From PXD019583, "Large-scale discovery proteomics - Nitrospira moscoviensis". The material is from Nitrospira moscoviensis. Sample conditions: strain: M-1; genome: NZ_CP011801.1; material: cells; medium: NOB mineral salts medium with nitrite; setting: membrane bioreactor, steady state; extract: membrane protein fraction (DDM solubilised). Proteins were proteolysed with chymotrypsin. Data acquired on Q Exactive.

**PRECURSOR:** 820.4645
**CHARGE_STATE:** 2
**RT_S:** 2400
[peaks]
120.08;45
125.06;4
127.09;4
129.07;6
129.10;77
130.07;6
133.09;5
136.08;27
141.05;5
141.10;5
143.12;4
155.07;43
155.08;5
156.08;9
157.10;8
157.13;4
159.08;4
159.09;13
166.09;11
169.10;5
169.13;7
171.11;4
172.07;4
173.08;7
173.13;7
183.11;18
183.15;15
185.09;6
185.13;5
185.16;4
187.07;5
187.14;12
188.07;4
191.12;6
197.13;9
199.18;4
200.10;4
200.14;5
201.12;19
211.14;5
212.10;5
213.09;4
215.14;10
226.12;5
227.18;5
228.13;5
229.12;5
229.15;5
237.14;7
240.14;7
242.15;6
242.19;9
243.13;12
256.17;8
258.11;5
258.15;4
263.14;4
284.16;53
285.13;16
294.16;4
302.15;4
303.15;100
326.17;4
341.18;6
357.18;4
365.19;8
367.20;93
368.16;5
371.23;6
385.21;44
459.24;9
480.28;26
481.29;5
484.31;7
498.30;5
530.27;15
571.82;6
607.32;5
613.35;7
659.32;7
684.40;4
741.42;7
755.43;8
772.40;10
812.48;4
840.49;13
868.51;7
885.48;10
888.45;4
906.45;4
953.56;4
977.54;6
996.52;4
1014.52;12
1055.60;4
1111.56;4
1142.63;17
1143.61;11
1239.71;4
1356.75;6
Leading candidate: [Formyl]-GVVTIKELLEAGVHF (prob. 90%)
Intensity explained: 62%
Backbone bonds with an ion: 12 of 14
Protein match: Small ribosomal subunit protein uS2 (rpsB, A0A0K2GB56)
Location: 2-16
Taxon: Nitrospira moscoviensis
Interpreted peaks: 120.08 immonium F, 129.07 AG internal, 157.10 a2+, 166.09 y1+, 173.13 VT-CO internal, 183.11 VT-H2O internal, 185.09 b2+, 187.14 TI-CO internal, 197.13 TI-H2O internal, 199.18 LL-CO internal, 201.12 VT internal, 215.14 TI internal, 227.18 LL internal, 228.13 AGV internal, 237.14 VH internal, 240.14 KE-H2O internal, 242.19 IK internal, 243.13 EL internal, 256.17 a3+, 258.11 EAG internal, 258.15 KE internal, 284.16 b3+, 285.13 y2-H2O+, 294.16 GVH internal, 303.15 y2+, 357.18 EAGV internal, 365.19 AGVH internal, 367.20 b4-H2O+, 371.23 IKE internal, 385.21 b4+, 459.24 y4+, 480.28 b5-H2O+, 484.31 IKEL internal, 498.30 b5+, 530.27 y5+, 571.82 y10++, 659.32 y6+, 755.43 b7+, 772.40 y7+, 868.51 b8+, 885.48 y8+, 996.52 y9-H2O+, 1014.52 y9+, 1142.63 y10+, 1356.75 y12+